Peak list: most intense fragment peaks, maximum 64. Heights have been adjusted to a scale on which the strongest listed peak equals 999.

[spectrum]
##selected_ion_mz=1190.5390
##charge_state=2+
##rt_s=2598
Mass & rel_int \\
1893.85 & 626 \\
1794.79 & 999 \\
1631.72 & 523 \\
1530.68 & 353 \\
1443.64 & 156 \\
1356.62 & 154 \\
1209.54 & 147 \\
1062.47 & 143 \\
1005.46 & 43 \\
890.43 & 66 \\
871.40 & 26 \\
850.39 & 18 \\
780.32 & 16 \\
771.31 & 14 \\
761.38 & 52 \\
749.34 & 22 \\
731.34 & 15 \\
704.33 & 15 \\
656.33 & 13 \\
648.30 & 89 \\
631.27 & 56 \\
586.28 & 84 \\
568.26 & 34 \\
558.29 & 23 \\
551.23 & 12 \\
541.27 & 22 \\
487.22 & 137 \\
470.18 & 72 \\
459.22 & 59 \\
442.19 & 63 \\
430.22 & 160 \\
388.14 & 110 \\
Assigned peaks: 648.30 = y5; 761.38 = y6; 890.43 = y7; 1005.46 = y8; 1062.47 = y9; 1209.54 = y10; 1356.62 = y11; 1443.64 = y12; 1530.68 = y13; 1631.72 = y14; 1794.79 = y15; 1893.85 = y16; 487.22 = b5; 586.28 = b6; 749.34 = b7; 850.39 = b8; 631.27 = y5-NH3; 470.18 = b5-NH3; 731.34 = b7-H2O; 459.22 = a5; 558.29 = a6
Putative IDs:
1. SGDQVVYTSSFFGDELW[Dioxidation]PADK - 90%
PTMs: dioxidation on W17 | Theoretical neutral mass: 2379.0543 Da | Precursor error: +3.8 ppm | Explained intensity: 89% | Backbone bonds with an ion: 12 of 20 | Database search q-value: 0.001 | Precursor neutral mass: 2379.063 Da

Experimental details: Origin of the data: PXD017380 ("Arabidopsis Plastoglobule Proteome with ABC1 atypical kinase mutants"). The material is from Arabidopsis thaliana. The sample: strain: Col-0; time: 2.5 weeks growth; medium: soil, 16 hour photoperiod. The proteins were cleaved with trypsin. These spectra were measured on Q Exactive.